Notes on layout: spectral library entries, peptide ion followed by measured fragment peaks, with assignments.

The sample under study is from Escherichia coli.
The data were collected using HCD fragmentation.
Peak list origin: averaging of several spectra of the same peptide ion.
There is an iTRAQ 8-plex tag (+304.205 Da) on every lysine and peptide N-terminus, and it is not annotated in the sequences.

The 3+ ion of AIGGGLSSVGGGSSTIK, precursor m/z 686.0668
101.072 17
102.056 12
104.054 9
110.072 75
129.067 9
129.103 11
136.077 14
139.088 17
141.094 11
141.103 21
143.102 19
143.110 22
145.102 46
145.111 14
147.109 24
149.118 16
153.110 7
157.062 9
157.098 15
159.093 7
159.105 8
160.089 7
161.112 14
162.096 9
163.099 20
163.112 24
165.119 13
166.103 32
169.098 7
175.120 22
183.150 9
188.112 9
201.184 100
203.185 21
205.191 23
219.195 81
221.196 15
223.202 16
259.094 24
305.212 33 whole tag
323.222 35
330.705 8
376.251 40 b1
387.245 8
418.297 13
440.283 16
451.321 78 y1
452.331 12 y1 isotope
466.245 7
489.337 21 b2
564.408 20 y2
581.381 10
620.346 8
660.403 56 b5
665.459 10 y3
676.887 9
742.411 9
752.490 9 y4
773.489 17 b6
842.512 9 b7-H2O
860.524 10 b7
929.542 25 b8-H2O
947.554 13 b8
1010.586 17 y8
Confidence: 0.99